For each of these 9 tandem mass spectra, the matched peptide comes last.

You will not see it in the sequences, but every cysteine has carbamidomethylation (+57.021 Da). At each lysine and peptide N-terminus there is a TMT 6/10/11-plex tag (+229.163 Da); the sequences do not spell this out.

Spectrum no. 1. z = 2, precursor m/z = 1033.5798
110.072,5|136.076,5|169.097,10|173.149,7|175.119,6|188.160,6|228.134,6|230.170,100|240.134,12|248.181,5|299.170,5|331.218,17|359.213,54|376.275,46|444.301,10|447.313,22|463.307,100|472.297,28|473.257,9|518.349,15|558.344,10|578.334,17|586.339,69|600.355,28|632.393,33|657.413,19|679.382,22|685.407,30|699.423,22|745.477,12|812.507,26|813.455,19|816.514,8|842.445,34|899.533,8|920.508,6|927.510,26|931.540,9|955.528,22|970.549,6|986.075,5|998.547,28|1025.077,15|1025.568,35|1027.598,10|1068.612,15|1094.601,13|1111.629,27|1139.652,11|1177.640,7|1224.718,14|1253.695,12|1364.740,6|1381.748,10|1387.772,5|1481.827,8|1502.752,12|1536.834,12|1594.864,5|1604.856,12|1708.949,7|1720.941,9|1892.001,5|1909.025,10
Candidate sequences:
#1 ELNVQNALLYTDSK (prob. 99%)
Residues the ladder does not order: none
Peaks accounted for: 136.076 = imm Y, 228.134 = internal-LN, 230.170 = tag ion, 299.170 = internal-NAL, 331.218 = a1, 359.213 = b1, 376.275 = y1, 444.301 = a2, 463.307 = y2, 472.297 = b2, 558.344 = a3, 578.334 = y3, 586.339 = b3, 657.413 = a4, 679.382 = y4, 685.407 = b4, 842.445 = y5, 927.510 = b6, 955.528 = y6, 970.549 = a7, 998.547 = b7, 1068.612 = y7, 1094.601 = b8-NH3, 1111.629 = b8, 1139.652 = y8, 1224.718 = b9, 1253.695 = y9, 1381.748 = y10, 1387.772 = b10, 1594.864 = y12

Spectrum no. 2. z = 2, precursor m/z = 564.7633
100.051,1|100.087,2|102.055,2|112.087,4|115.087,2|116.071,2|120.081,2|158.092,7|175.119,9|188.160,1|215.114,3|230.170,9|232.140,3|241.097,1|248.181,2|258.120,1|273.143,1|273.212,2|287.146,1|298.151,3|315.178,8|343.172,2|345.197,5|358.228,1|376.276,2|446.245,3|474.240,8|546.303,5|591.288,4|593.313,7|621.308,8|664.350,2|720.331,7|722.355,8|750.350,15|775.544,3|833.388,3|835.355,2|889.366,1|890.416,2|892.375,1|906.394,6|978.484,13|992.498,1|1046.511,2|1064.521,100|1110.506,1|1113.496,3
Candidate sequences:
#1 DEFEM(ox)GR (prob. 99%)
From protein: Aminomethyltransferase (gcvT, P64224) | Residues the ladder does not order: none
Peaks accounted for: 102.055 = imm E, 112.087 = imm R-NH3, 120.081 = imm F, 158.092 = y1-NH3, 175.119 = y1, 215.114 = y2-NH3, 230.170 = tag ion, 232.140 = y2, 315.178 = y3-CH4SO, 345.197 = b1, 446.245 = a2, 474.240 = b2, 591.288 = y5-CH4SO, 593.313 = a3, 621.308 = b3, 720.331 = y6-CH4SO, 722.355 = a4, 750.350 = b4, 833.388 = b5-CH4SO

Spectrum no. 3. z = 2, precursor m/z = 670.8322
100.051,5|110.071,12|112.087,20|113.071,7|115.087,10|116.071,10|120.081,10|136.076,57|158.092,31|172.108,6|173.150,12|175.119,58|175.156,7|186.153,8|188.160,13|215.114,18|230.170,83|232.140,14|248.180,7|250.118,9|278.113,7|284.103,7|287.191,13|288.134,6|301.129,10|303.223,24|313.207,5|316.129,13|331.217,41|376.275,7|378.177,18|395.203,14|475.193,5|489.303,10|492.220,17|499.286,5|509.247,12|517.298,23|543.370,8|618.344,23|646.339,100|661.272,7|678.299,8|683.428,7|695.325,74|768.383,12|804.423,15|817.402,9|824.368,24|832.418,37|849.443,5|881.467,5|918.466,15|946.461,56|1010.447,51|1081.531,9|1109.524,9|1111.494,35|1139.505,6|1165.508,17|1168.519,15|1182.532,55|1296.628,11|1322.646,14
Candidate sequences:
#1 TWEWNYGR (prob. 99%)
Residues the ladder does not order: none
Peaks accounted for: 112.087 = imm R-NH3, 136.076 = imm Y, 158.092 = y1-NH3, 175.119 = y1, 215.114 = y2-NH3, 230.170 = tag ion, 232.140 = y2, 250.118 = internal-NY-CO, 278.113 = internal-NY, 288.134 = internal-WE-CO, 301.129 = internal-WN, 303.223 = a1, 316.129 = internal-WE, 331.217 = b1, 378.177 = y3-NH3, 395.203 = y3, 489.303 = a2, 492.220 = y4-NH3, 499.286 = b2-H2O, 509.247 = y4, 517.298 = b2, 618.344 = a3, 646.339 = b3, 678.299 = y5-NH3, 695.325 = y5, 804.423 = a4, 824.368 = y6, 832.418 = b4, 918.466 = a5, 946.461 = b5, 1010.447 = y7, 1081.531 = a6, 1109.524 = b6

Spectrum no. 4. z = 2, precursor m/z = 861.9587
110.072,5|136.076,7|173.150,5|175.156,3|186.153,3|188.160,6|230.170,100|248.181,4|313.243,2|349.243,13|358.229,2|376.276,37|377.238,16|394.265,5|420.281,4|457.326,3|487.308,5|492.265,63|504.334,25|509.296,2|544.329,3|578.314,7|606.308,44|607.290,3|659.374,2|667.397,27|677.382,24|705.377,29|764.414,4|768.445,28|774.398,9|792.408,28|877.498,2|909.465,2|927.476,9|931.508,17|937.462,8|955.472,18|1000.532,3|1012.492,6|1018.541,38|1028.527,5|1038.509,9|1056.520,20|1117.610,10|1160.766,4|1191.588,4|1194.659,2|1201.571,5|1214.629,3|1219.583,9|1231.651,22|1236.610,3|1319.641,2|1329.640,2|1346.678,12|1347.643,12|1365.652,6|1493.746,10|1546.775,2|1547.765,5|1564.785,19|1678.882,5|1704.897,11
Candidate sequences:
#1 FDNVSYTYQK (prob. 99%)
From protein: Energy-coupling factor transporter ATP-binding protein EcfA2 (ecfA2, Q99S48) | Residues the ladder does not order: none
Peaks accounted for: 136.076 = imm Y, 230.170 = tag ion, 349.243 = a1, 376.276 = y1, 377.238 = b1, 487.308 = y2-NH3, 492.265 = b2, 504.334 = y2, 578.314 = a3, 606.308 = b3, 667.397 = y3, 677.382 = a4, 705.377 = b4, 764.414 = a5, 768.445 = y4, 774.398 = b5-H2O, 792.408 = b5, 927.476 = a6, 931.508 = y5, 937.462 = b6-H2O, 955.472 = b6, 1000.532 = y6-H2O, 1018.541 = y6, 1028.527 = a7, 1038.509 = b7-H2O, 1056.520 = b7, 1117.610 = y7, 1191.588 = a8, 1201.571 = b8-H2O, 1214.629 = y8-NH3, 1219.583 = b8, 1231.651 = y8, 1319.641 = a9, 1329.640 = b9-H2O, 1346.678 = y9, 1347.643 = b9

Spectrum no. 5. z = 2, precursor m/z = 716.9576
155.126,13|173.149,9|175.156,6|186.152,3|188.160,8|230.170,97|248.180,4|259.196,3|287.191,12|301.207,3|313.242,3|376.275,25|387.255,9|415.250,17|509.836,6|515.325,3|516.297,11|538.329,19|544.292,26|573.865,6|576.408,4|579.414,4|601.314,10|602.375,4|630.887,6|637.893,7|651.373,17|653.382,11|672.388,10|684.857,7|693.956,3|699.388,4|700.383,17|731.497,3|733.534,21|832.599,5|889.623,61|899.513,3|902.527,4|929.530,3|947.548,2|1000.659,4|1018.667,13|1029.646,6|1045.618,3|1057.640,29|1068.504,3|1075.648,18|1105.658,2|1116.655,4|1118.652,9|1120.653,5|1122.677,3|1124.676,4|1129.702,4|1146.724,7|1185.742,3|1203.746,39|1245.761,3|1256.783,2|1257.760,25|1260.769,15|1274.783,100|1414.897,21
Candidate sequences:
#1 GQEGVKK (prob. 99%)
Residues the ladder does not order: none
Peaks accounted for: 230.170 = tag ion, 259.196 = a1, 287.191 = b1, 376.275 = y1, 387.255 = a2, 415.250 = b2, 509.836 = y5²⁺, 516.297 = a3, 544.292 = b3, 573.865 = y6²⁺, 601.314 = b4, 672.388 = a5, 700.383 = b5, 733.534 = y2, 832.599 = y3, 889.623 = y4, 1000.659 = y5-H2O, 1018.667 = y5, 1029.646 = a6, 1057.640 = b6, 1129.702 = y6-NH3, 1146.724 = y6

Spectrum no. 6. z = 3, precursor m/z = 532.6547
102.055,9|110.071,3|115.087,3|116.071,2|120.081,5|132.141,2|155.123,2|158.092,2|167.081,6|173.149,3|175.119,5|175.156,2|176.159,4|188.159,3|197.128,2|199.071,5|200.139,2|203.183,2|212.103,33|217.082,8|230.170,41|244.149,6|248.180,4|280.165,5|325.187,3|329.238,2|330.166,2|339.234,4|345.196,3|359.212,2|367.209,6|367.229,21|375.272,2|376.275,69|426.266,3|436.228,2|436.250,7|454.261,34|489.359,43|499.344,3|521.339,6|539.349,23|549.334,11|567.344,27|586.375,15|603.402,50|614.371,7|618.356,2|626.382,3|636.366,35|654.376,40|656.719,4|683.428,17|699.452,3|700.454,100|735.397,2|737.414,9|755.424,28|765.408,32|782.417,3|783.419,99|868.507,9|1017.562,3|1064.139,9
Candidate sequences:
#1 HSISEIPNIK (prob. 99%)
Residues the ladder does not order: none
Peaks accounted for: 102.055 = imm E, 110.071 = imm H, 199.071 = internal-SE-H2O, 212.103 = internal-PN, 217.082 = internal-SE, 230.170 = tag ion, 325.187 = internal-IPN, 330.166 = internal-ISE, 339.234 = a1, 367.229 = b1, 376.275 = y1, 426.266 = a2, 436.250 = b2-H2O, 454.261 = b2, 489.359 = y2, 539.349 = a3, 549.334 = b3-H2O, 567.344 = b3, 586.375 = y3-NH3, 603.402 = y3, 626.382 = a4, 636.366 = b4-H2O, 654.376 = b4, 683.428 = y4-NH3, 700.454 = y4, 755.424 = a5, 765.408 = b5-H2O, 783.419 = b5

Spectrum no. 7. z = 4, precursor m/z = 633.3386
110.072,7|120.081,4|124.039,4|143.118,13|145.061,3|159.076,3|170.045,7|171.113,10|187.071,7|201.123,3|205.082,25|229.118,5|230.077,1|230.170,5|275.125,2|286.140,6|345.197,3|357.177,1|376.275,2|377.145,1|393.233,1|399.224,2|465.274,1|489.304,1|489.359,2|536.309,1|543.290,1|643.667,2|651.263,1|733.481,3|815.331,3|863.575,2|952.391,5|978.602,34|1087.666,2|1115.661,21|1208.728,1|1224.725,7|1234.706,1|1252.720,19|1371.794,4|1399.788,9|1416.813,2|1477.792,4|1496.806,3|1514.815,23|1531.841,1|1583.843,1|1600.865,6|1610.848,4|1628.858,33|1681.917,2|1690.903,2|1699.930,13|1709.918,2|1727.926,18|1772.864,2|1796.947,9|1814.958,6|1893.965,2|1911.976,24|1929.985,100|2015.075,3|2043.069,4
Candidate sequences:
#1 YLKDHHFDNVSDIIGLDA (prob. 99%)
Residues the ladder does not order: L2-K3, I14-L16, D17-A18
Peaks accounted for: 110.072 = imm H, 120.081 = imm F, 143.118 = internal-IG-CO, 171.113 = internal-IG, 187.071 = y2-H2O, 201.123 = internal-DI-CO, 205.082 = y2, 229.118 = internal-DI, 230.077 = internal-DN, 230.170 = tag ion, 275.125 = internal-HH, 286.140 = internal-GLD, 357.177 = y4-H2O, 377.145 = internal-FDN, 393.233 = b1, 399.224 = internal-DIIG, 863.575 = b3, 978.602 = b4, 1087.666 = a5, 1115.661 = b5, 1224.725 = a6, 1234.706 = b6-H2O, 1252.720 = b6, 1371.794 = a7, 1399.788 = b7, 1496.806 = b8-H2O, 1514.815 = b8, 1600.865 = a9, 1610.848 = b9-H2O, 1628.858 = b9, 1699.930 = a10, 1709.918 = b10-H2O, 1727.926 = b10, 1796.947 = b11-H2O, 1814.958 = b11, 1911.976 = b12-H2O, 1929.985 = b12, 2015.075 = a13, 2043.069 = b13

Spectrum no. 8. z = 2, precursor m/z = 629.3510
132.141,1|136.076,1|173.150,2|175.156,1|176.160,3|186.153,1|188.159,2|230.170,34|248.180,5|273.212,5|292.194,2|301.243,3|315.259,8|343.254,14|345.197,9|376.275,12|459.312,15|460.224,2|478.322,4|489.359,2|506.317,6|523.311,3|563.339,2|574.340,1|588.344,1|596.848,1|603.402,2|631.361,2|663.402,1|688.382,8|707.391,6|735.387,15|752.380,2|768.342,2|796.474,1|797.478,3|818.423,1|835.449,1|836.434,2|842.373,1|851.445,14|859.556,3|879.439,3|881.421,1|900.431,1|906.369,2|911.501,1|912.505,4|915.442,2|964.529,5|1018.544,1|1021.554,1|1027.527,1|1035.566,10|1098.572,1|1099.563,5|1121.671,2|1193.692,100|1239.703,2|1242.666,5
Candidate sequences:
#1 LYGGDM(ox)K (prob. 99%)
Residues the ladder does not order: G4-D5
Peaks accounted for: 136.076 = imm Y, 230.170 = tag ion, 315.259 = a1, 343.254 = b1, 376.275 = y1, 459.312 = y2-CH4SO, 478.322 = a2, 506.317 = b2, 523.311 = y2, 563.339 = b3, 574.340 = y3-CH4SO, 631.361 = y4-CH4SO, 688.382 = y5-CH4SO, 707.391 = a5, 735.387 = b5, 752.380 = y5, 818.423 = b6-CH4SO, 851.445 = y6-CH4SO, 915.442 = y6

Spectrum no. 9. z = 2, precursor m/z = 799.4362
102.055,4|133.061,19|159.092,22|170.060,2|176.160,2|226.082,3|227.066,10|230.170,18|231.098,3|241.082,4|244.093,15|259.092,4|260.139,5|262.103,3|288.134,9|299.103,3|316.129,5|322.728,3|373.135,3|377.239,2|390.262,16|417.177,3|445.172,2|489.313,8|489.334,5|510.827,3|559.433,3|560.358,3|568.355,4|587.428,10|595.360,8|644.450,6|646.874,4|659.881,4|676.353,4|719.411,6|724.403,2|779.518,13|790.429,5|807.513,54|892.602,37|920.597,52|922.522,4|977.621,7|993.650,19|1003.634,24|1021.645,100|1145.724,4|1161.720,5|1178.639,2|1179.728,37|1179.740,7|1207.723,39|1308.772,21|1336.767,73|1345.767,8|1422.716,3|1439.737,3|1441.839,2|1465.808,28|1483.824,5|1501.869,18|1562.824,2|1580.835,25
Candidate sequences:
#1 KGYITWEEN (prob. 99%)
Residues the ladder does not order: none
Peaks accounted for: 102.055 = imm E, 133.061 = y1, 159.092 = imm W, 230.170 = tag ion, 231.098 = internal-EE-CO, 241.082 = internal-EE-H2O, 244.093 = y2-H2O, 259.092 = internal-EE, 260.139 = internal-TW-CO, 262.103 = y2, 288.134 = internal-TW, 316.129 = internal-WE, 373.135 = y3-H2O, 417.177 = internal-TWE, 445.172 = internal-WEE, 559.433 = a1, 587.428 = b1, 595.360 = b6-H2O²⁺, 644.450 = b2, 659.881 = b7-H2O²⁺, 724.403 = b8-H2O²⁺, 779.518 = a3, 790.429 = precursor-H2O²⁺, 807.513 = b3, 892.602 = a4, 920.597 = b4, 993.650 = a5, 1003.634 = b5-H2O, 1021.645 = b5, 1179.728 = a6, 1207.723 = b6, 1308.772 = a7, 1336.767 = b7, 1465.808 = b8

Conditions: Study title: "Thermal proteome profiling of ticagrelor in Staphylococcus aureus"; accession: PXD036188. Sample: Staphylococcus aureus. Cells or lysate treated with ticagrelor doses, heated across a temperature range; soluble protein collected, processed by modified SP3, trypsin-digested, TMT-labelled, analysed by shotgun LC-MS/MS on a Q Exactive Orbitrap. Digestion of the proteins employed trypsin. What were the spectra measured on? Q Exactive.